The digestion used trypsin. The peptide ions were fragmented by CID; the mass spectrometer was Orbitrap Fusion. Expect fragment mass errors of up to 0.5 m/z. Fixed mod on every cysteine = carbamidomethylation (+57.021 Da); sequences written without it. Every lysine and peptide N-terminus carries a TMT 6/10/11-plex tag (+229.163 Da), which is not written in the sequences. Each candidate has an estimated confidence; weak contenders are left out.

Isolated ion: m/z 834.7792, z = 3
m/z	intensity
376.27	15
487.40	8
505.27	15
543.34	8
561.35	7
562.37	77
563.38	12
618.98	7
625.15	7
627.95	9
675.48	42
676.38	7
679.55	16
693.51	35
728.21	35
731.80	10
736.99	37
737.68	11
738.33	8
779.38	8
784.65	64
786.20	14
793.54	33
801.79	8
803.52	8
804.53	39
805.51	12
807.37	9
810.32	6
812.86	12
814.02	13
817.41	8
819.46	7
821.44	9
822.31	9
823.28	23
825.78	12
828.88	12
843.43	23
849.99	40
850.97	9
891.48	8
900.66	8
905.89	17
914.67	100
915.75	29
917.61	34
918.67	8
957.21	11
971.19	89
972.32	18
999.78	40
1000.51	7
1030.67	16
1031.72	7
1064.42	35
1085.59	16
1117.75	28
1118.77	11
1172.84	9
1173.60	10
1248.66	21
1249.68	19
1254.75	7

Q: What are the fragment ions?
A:
376.27,y1
505.27,y2
562.37,y3
675.48,y4
804.53,y5
917.61,y6
1030.67,y7
1117.75,y8
1254.75,y9
627.95,y9++
843.43,b5
1085.59,b7
543.34,b7++
1248.66,b8
625.15,b8++
693.51,b9++
736.99,b10++
793.54,b11++
849.99,b12++
914.67,b13++
971.19,b14++
999.78,b15++
1064.42,b16++
900.66,y6-NH3
618.98,y9-H2O++
821.44,y12-H2O++
784.65,b11-H2O++
487.40,b2 or y2-H2O
828.88,parent-H2O+++
563.38,y3 M+1
676.38,y4 M+1
805.51,y5 M+1
918.67,y6 M+1
1031.72,y7 M+1
1118.77,y8 M+1
1249.68,b8 M+1

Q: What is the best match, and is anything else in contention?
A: QEQIDNQYHSLLELGEK [99%]

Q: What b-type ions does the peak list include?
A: b5, b7, b8, b9, b10, b11, b12, b13, b14, b15 and b16.

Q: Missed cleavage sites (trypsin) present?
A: No missed cleavages.

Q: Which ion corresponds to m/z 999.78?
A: The peak at m/z 999.78 belongs to b15++, i.e. the first 15 residues (QEQIDNQYHSLLELG), charge 2+.

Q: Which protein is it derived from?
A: Isoform 3 of Spectrin alpha chain, non-erythrocytic 1 (SPTAN1, Q13813-3), residues 1046 to 1062.